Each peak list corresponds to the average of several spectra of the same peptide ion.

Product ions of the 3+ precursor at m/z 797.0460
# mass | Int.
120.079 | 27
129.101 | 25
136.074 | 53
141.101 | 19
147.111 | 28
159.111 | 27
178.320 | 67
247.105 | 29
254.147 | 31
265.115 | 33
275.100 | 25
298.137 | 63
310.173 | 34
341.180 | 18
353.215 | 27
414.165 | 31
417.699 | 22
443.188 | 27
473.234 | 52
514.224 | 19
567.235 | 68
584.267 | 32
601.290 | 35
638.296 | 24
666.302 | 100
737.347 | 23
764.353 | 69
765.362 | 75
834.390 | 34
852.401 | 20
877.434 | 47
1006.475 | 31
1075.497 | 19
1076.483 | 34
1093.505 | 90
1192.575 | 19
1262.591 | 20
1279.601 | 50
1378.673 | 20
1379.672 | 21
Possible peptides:
1) E(-18.01)YAPAEDPGVVSVSEIYQYYK, 0.99
Chemical formula: C111H157N23O36; Calculated mass: 2388.1162 Da; Order taken from the database: E1-Y2, A3-P4, E6-V10
Peaks accounted for: y1-H2O at 129.101, Imm-Y at 136.074, y1 at 147.111, a2 at 247.105, int(PGV) at 254.147, b2 at 275.100, int(PAE) at 298.137, y2 at 310.173, int(PGVV) at 353.215, b4 at 443.188, y3 at 473.234, b5 at 514.224, int(PAEDPG) at 567.235, y4-NH3 at 584.267, y4 at 601.290, y5 at 764.353, y6 at 877.434, y7 at 1006.475, y8-H2O at 1075.497, y8-NH3 at 1076.483, y8 at 1093.505, y9 at 1192.575, y10-NH3 at 1262.591, y10 at 1279.601, y11 at 1378.673, y11 M+1 at 1379.672

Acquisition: Origin (species): Escherichia coli. Note that fragmentation was by HCD.